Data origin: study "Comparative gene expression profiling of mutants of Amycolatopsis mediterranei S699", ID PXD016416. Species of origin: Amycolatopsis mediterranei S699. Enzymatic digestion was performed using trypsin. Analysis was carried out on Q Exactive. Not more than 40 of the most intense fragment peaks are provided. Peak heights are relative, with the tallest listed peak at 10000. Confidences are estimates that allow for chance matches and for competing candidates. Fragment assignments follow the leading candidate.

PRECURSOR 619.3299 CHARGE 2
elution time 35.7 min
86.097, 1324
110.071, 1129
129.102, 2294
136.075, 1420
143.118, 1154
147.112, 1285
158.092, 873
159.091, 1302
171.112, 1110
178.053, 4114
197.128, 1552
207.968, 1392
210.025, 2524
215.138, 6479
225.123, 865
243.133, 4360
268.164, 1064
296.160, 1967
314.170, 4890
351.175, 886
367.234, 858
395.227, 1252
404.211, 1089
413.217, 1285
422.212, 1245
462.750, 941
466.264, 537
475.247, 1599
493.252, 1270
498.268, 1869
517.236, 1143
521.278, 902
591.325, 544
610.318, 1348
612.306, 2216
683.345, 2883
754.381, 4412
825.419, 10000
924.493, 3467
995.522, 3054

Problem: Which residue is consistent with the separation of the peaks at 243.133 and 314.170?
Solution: Gap of 71.037 observed, consistent with residue mass 71.037 for alanine (A).

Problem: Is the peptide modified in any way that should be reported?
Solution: Modifications to report: none.

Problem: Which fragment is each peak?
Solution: 86.10: immonium L/I | 110.07: immonium H | 129.10: y1-H2O | 143.12: int(AV-CO) | 147.11: y1 | 171.11: int(AV) | 215.14: a2 | 225.12: b2-H2O | 243.13: b2 | 296.16: b3-H2O | 314.17: b3 | 351.18: int(AAAH) | 395.23: b4-H2O | 404.21: y4 | 413.22: y9++ | 462.75: y10++ | 466.26: b5-H2O | 475.25: y5 | 498.27: y11++ | 610.32: prec-H2O++ | 612.31: y6 | 683.35: y7 | 754.38: y8 | 825.42: y9 | 924.49: y10 | 995.52: y11

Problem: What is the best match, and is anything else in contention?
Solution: ELAVAAAHAAADK [99%]

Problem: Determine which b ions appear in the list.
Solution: b2 and b3.